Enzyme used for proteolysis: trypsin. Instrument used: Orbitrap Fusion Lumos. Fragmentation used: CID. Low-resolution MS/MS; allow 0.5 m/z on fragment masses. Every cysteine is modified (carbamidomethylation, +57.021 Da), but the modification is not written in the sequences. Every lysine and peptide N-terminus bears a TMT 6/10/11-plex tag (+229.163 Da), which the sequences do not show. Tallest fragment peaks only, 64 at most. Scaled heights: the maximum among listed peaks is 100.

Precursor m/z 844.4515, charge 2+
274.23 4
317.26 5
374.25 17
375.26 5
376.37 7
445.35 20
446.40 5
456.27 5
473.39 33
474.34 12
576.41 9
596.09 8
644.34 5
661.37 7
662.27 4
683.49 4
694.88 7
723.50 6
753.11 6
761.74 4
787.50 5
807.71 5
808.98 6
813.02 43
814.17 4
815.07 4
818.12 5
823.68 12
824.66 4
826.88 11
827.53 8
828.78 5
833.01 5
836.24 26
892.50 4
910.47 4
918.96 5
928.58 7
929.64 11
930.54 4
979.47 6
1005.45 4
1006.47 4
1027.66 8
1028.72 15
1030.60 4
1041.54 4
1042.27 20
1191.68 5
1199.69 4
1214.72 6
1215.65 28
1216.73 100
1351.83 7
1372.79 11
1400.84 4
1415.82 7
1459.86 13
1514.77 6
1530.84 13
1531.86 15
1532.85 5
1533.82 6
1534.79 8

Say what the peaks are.
661.37 y4+; 1005.45 y7+ +NMV; 1215.65 y9+ +PI; 317.26 b1+ +S; 374.25 b2+ +G; 473.39 b3+ +V; 683.49 b5+ +PI; 928.58 b7+ +NM; 1027.66 b8+ +V; 644.34 y4-NH3+; 910.47 b7-H2O+; 445.35 a3+; 836.24 precursor-NH3++; 375.26 b2+ isotope; 474.34 b3+ isotope; 662.27 y4+ isotope

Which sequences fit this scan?
SGVPINMVWWNR (99%)

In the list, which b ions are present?
b1, b2, b3, b5, b7 and b8.

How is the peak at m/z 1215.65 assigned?
The peak at m/z 1215.65 belongs to y9+, i.e. the last 9 residues (PINMVWWNR), charge 1+.

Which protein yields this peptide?
PAN2-PAN3 deadenylation complex subunit PAN3 (PAN3, Q58A45), residues 266 to 277.

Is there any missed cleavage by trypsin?
It has none.